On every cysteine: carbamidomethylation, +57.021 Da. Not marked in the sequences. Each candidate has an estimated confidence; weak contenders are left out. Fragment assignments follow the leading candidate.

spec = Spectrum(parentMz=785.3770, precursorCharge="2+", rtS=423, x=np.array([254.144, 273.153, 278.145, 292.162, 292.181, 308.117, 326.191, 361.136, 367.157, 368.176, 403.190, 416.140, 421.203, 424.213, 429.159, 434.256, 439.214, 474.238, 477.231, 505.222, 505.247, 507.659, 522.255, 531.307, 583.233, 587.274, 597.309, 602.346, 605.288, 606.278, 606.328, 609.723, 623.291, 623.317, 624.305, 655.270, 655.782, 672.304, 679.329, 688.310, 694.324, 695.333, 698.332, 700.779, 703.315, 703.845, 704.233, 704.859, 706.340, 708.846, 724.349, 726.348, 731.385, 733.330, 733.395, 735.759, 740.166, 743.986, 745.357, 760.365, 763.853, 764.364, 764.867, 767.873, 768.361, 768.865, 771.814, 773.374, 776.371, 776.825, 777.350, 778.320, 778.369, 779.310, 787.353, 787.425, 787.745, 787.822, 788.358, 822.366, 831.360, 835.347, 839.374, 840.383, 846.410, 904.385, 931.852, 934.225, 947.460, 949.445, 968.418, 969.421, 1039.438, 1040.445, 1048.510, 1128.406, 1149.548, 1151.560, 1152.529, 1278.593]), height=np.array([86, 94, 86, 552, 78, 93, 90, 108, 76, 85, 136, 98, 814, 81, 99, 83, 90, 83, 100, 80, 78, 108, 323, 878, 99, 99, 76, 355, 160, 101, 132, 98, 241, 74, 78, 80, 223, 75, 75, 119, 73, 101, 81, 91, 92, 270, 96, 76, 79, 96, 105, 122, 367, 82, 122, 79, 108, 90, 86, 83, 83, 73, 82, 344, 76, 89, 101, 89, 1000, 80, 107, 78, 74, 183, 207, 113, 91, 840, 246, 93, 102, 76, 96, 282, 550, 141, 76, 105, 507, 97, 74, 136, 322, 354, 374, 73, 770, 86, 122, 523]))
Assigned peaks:
434.26 → y4
531.31 → y5 +P
602.35 → y6 +A
731.39 → y7 +E
846.41 → y8 +D
947.46 → y9 +T
474.24 → y9++
1048.51 → y10 +T
1149.55 → y11 +T
1278.59 → y12 +E
703.85 → y13++ +K
292.16 → b2 +YK
421.20 → b3 +E
522.26 → b4 +T
623.29 → b5 +T
724.35 → b6 +T
839.37 → b7 +D
968.42 → b8 +E
1039.44 → b9 +A
655.78 → b12++ +PSS
695.33 → y13-NH3++
403.19 → b3-H2O
505.22 → b4-NH3
605.29 → b5-H2O
606.28 → b5-NH3
706.34 → b6-H2O
703.32 → b13-H2O++
776.37 → precursor-H2O++
1040.45 → b9 isotope
Best candidate: YKETTTDEAPSSIK [99%]
Modifications: none
Calculated monoisotopic mass: 1568.7570 Da
Explained intensity: 54%
Precursor neutral mass: 1568.739 Da
Residues whose order the peaks leave open: I13-K14

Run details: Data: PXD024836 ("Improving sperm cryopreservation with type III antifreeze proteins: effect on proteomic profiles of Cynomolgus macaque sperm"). The sample: organism: Macaca fascicularis; material: sperm. enzyme=trypsin. Data acquired on timsTOF Pro.